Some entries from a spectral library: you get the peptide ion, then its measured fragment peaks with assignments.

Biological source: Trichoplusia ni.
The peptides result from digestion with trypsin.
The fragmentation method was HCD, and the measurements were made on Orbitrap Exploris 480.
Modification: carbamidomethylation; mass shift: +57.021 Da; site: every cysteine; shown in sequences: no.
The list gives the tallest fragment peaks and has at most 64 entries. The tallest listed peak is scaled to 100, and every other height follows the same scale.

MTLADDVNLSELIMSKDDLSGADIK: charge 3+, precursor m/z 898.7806
129.103 28 y1-H2O
130.087 13 y1-NH3
136.077 14
147.114 32 y1
148.113 12
157.135 18 int. LA-CO
159.093 17
160.080 89
185.130 19 int. LA
187.146 42 int. TL-CO
205.102 74 a2
215.086 100 b2-H2O
215.140 29 int. TL
228.137 16 int. NL
233.097 89 b2
260.199 61 y2
286.179 12 int. TLA
302.101 18 int. ADD
328.171 83 b3-H2O
330.170 16 int. LSE
346.183 22 b3
375.227 10 y3
389.185 10
415.184 11 int. LADD
426.202 11
444.175 15 int. DDVN
444.211 10 int. NLSE
503.288 17 y5
515.214 11
557.259 11
590.320 21 y6
628.299 12
703.404 21 y7
773.340 10
778.394 11
818.434 27 y8
861.438 30 y16^2
878.440 14
886.419 10
917.987 17 y17^2
919.972 12
933.459 27 y9
939.450 12
975.005 38 y18^2
1002.476 10
1020.443 15
1024.541 18 y19^2
1061.560 20 y10
1082.053 13 y20^2
1131.572 10
1133.525 14
1139.562 37 y21^2
1148.587 46 y11
1175.086 37 y22^2
1231.627 26 y23^2
1246.627 10
1279.629 84 y12
1392.712 42 y13
1462.688 12
1505.802 22 y14
1506.801 23 y14 iso1
1634.852 13 y15
1635.854 19 y15 iso1
1721.870 39 y16
Certainty: very strong

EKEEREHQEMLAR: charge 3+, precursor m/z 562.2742
129.103 77
158.094 5 y1-NH3
175.120 24 y1
195.114 3
222.125 6
223.109 3
229.131 4 y2-NH3
240.136 25 b2-H2O
246.158 7 y2
351.169 3
359.242 12 y3
365.192 14 y6-H2O^2
369.180 4 b3-H2O
391.204 3
442.727 7 y7^2
446.720 36
451.713 6
455.726 12
460.226 3
460.718 20 b7-H2O^2
469.231 17
470.228 3
478.238 5
490.284 31 y4
502.237 3 int. QEML
507.915 3
513.588 10
515.742 4
516.236 6 b4
519.263 14 y12^3
524.747 16 b8-H2O^2
533.754 5 b8^2
544.595 5
544.926 9
550.270 9
550.599 43
556.274 90 precursor-H2O^3
575.272 3
576.787 5 y9-NH3^2
580.758 4
585.299 16 y9^2
589.269 12 b9-H2O^2
598.275 6 b9^2
601.317 4 y5-H2O
619.328 44 y5
640.818 6 y10-H2O^2
641.311 8 y10-NH3^2
649.822 32 y10^2
654.326 4 b5-H2O
654.789 6 b10-H2O^2
696.826 7
705.338 15 y11-H2O^2
705.834 21 y11-NH3^2
714.344 100 y11^2
730.360 9 y6-NH3
747.388 34 y6
755.375 3
778.392 11 y12^2
783.373 7 b6-H2O
801.379 3 b6
884.445 6 y7
892.433 3
920.427 12 b7-H2O
938.439 7 b7
Certainty: very strong

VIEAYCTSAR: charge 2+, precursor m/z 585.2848
121.279 1
129.103 8
130.087 4
133.044 4 imm(C(cam))
136.077 11 imm(Y)
147.114 5
155.082 2
171.078 2
173.093 2 int. EA-CO
175.120 8 y1
185.166 79 a2
201.088 3 int. EA
213.161 31 b2
215.141 5 int. IE-CO
240.136 1
243.136 9 int. IE
244.168 6
246.157 2 y2
256.347 2
258.147 5
265.868 2
276.158 5
297.639 2 y5^2
299.484 1
299.742 1
301.325 1
314.173 3 int. IEA
316.165 1 y3-NH3
324.103 2 int. YC
333.189 3 y3
342.205 6 b3
364.154 2 int. EAY
379.171 2 y6^2
413.242 2 b4
417.214 2 y4-NH3
419.982 1
434.238 11 y4
447.862 1
485.563 1
487.611 1
576.263 2 y5-H2O
577.249 2 y5-NH3
594.271 22 y5
614.275 2
615.261 5
757.335 30 y6
788.953 1
828.372 41 y7
892.371 2
893.362 11
939.403 7 y8-H2O
957.416 100 y8
1070.500 6 y9
1167.149 1
Certainty: very strong

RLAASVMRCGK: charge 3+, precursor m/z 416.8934
129.103 21 y1-H2O
130.087 25 y1-NH3
147.114 14 y1
150.795 7
157.110 9
159.114 10
183.151 14
188.298 7
225.173 7
227.151 9
270.191 7 b2
298.599 7
341.231 33 b3
364.167 10 y3
384.274 25 a4
410.890 9 precursor-H2O^3
411.220 14 precursor-NH3^3
412.269 45 b4
419.209 9 y7^2
443.260 10 b8^2
454.727 8 y8^2
471.306 15 a5
481.292 37 b5-H2O
499.301 100 b5
503.245 9 y4-NH3
520.269 24 y4
523.215 19
523.276 10 b9^2
532.788 8
537.790 26
543.279 11 b10-NH3^2
551.788 25 b10^2
560.303 23
560.793 81
570.376 15 a6
598.371 21 b6
633.304 22
634.286 25 y5-NH3
651.311 94 y5
729.417 10 b7
733.355 9 y6-NH3
750.380 26 y6
795.013 7
837.411 15 y7
918.995 7
Certainty: very strong